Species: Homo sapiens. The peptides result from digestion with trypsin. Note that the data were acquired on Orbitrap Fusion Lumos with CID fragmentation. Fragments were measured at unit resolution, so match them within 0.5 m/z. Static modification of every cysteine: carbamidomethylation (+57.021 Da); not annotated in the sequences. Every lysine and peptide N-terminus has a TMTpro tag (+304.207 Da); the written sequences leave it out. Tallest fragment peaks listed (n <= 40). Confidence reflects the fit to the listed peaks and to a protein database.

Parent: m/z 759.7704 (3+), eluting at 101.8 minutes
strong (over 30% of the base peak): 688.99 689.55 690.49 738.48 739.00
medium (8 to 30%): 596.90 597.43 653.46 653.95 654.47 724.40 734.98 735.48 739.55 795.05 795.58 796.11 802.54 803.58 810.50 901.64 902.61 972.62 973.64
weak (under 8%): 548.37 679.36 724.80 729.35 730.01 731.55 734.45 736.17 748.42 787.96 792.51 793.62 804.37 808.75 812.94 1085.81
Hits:
#1 NLFLTGNQLAVLPAGAFAR 0.90
Elemental formula: C99[13C]7H170N26[15N]2O27
Precursor error: -3.2 ppm
Bonds covered: 7 of 18
Taxon: Homo sapiens
Ions assigned:
  738.48 b(11)^2+
  688.99 b(10)^2+
  802.54 y(8)
  653.46 b(9)^2+
  795.05 b(12)^2+
  901.64 y(9)
  972.62 y(10)
  973.64 y(10) isotope
  596.90 b(8)^2+
  792.51 b(4)
  793.62 b(4) isotope
  734.45 y(15)-18^2+
  1085.81 y(11)
  679.36 b(3)